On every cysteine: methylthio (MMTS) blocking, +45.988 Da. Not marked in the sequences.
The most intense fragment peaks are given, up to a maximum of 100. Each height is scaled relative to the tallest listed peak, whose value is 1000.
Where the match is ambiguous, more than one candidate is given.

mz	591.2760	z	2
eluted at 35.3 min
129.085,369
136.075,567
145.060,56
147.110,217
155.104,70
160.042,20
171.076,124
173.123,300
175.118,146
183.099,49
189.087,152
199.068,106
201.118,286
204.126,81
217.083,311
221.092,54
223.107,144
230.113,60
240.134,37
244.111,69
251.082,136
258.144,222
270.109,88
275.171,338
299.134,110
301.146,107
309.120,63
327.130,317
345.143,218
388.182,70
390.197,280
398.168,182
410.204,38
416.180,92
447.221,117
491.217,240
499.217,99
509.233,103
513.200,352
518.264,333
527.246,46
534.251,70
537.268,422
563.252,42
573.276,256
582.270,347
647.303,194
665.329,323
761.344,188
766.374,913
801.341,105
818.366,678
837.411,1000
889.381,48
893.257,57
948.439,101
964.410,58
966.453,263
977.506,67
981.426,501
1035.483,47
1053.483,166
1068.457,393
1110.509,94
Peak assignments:
- y7, 837.411
- y6, 766.374
- y4, 537.268
- parent-H2O²⁺, 582.270
- y2, 275.171
- y5, 665.329
- b4-H2O, 327.130
- internal-SE, 217.083
- y3, 390.197
- y8, 966.453
- y2-NH3, 258.144
- b4, 345.143
- y1, 147.110
- b5-H2O, 398.168
- y9, 1053.483
- internal-SE-CO, 189.087
- y8-H2O, 948.439
- b6-H2O, 499.217
- y10, 1110.509
- b5, 416.180
- a5, 388.182
- internal-TQ, 230.113
- internal-GS, 145.060
- b9-H2O, 889.381
- y9-H2O, 1035.483
- y9²⁺, 527.246
- y7-H2O²⁺, 410.204
First choice: AGSEATQFDQK, confident
Modified residues: none; Chemical formula: C49H76N14O20; Protein match: EF-hand domain-containing protein (HPBE_LOCUS6372, A0A183FHT1); Protein positions: 50-60; Taxon: Heligmosomoides polygyrus

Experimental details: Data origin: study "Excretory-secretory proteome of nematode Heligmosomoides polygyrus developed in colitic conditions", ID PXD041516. Organism(s): Heligmosomoides polygyrus bakeri. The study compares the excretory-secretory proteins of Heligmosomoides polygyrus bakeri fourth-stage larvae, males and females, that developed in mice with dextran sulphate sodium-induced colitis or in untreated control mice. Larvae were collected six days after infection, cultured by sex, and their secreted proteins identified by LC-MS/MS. L4 larvae collected 6 days post infection, cultured in vitro by sex; excretory-secretory proteins trypsin digested; LC-MS/MS on LTQ Orbitrap Elite (HCD); Mascot search against NCBInr Nematoda. Protease used: trypsin. Run on LTQ Orbitrap Elite.